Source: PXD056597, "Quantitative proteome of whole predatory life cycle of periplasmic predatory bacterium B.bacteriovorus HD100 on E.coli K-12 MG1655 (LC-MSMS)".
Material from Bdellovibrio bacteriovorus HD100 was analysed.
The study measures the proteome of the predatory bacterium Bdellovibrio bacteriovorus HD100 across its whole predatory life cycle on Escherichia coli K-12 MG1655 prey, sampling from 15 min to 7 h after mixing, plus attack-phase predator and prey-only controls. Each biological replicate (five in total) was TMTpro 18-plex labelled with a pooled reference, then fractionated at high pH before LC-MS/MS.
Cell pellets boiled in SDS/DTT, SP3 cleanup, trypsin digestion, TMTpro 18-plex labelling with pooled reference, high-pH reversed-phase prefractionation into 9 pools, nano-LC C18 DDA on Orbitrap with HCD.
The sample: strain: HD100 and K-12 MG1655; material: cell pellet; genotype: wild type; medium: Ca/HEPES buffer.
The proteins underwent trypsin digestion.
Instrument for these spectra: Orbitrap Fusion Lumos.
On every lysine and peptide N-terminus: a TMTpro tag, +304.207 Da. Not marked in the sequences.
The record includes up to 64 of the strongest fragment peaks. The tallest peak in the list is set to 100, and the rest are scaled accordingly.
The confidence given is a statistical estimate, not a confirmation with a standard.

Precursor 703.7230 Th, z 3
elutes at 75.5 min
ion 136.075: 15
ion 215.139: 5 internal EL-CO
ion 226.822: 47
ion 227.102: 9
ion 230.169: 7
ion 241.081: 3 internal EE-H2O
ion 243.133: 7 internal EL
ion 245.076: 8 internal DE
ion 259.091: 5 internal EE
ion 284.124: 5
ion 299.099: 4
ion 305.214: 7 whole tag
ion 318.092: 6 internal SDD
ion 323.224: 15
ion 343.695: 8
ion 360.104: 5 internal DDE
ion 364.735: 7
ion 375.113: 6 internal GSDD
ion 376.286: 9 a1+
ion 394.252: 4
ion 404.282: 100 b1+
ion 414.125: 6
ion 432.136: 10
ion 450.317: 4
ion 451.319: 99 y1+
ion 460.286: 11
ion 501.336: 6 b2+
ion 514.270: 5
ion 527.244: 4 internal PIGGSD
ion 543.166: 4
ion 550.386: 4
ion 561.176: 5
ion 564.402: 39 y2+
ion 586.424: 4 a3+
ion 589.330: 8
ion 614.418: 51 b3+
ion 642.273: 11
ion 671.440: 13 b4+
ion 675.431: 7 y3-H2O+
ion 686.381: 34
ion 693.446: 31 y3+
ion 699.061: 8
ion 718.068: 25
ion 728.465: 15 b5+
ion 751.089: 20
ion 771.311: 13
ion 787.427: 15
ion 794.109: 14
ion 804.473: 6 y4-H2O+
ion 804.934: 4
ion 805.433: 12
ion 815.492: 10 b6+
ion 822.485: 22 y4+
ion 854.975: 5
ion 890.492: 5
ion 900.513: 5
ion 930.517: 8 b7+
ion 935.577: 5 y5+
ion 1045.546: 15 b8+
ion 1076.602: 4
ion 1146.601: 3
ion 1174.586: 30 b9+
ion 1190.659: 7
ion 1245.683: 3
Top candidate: VPIGGSDDELEELK
Chance of being right: 99%
Formula: C80[13C]14H155N17[15N]4O32
Calculated monoisotopic mass: 2108.1498 Da
Bond coverage: 13 of 13
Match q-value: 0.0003
Species: Bdellovibrio bacteriovorus
Order not fixed by the main ion series: none